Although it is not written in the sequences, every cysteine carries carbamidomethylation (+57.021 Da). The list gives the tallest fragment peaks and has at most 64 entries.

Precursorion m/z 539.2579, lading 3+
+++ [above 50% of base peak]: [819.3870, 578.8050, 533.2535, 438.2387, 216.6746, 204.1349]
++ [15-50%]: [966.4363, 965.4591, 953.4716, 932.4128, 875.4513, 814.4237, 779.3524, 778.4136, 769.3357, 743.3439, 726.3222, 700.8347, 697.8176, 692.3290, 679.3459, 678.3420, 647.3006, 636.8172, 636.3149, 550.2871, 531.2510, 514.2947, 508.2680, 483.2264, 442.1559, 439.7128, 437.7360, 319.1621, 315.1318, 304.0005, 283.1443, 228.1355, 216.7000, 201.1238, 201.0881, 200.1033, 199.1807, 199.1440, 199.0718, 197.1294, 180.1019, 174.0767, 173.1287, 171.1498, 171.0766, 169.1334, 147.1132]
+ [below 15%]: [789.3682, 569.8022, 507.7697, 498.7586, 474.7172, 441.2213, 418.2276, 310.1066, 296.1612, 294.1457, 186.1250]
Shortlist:
#1 QSEDGPAERDLVDGK, probability 99%
Chemical formula: C65H106N20O28
Theoretical neutral mass: 1614.7485 Da
Mass error: +2.1 ppm
Backbone bonds with an ion: 8 of 14
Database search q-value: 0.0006
Source protein: Brain enriched myelin associated protein 1 (BCAS1, A0A3Q1LQB6)
Taxon: Bos taurus
Peak assignments:
y2: 204.13
precursor-H2O³⁺: 533.25
y11²⁺: 578.81
b13-H2O²⁺: 697.82
y12²⁺ isotope: 636.82
y10²⁺: 550.29
y1: 147.11
y3: 319.16
y12²⁺: 636.31
b2-NH3: 199.07
y13²⁺: 700.83
y13-NH3²⁺: 692.33
b4-H2O: 442.16
y5-NH3: 514.29
b14-H2O²⁺: 726.32
y11-H2O²⁺: 569.80
y4: 418.23
y2-H2O: 186.13

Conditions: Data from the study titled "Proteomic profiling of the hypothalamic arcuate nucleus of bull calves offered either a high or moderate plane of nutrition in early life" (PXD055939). Taxonomy: Bos taurus. Sample details: material: hypothalamic arcuate nucleus. The proteins had been digested by trypsin. MS/MS on Q Exactive HF, fragmentation by HCD.